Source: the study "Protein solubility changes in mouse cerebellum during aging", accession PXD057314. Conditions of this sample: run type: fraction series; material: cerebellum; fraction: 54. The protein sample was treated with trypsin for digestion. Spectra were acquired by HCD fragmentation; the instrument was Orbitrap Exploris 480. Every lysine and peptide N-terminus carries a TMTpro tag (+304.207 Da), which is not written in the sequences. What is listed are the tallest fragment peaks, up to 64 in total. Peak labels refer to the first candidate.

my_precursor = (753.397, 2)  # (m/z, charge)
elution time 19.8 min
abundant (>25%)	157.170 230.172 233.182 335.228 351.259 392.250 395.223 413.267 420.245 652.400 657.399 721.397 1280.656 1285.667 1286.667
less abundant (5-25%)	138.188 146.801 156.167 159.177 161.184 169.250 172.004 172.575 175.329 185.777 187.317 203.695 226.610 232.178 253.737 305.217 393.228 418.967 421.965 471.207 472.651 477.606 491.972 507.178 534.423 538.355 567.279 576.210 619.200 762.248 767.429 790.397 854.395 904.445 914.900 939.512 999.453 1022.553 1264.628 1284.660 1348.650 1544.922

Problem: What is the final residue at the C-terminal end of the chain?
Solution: That is lysine (K).

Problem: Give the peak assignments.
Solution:
* 305.22 = intact tag
* 392.25 = a1
* 420.25 = b1
* 538.36 = y2
* 567.28 = b2
* 652.40 = y3
* 721.40 = precursor-64^2
* 767.43 = y4
* 790.40 = b5-64
* 854.40 = b5
* 904.45 = b6-64
* 939.51 = y6
* 1022.55 = y7-64

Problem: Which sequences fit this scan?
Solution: DM(+15.99)ATDNSK
Probability: 0.99

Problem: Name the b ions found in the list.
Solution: b1, b2 and b5.

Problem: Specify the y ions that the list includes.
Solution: y2, y3, y4 and y6.

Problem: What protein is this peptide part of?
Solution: Transporter (Slc6a1, A0A991EPK0), residues 26 to 33.

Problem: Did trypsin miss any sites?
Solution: Zero.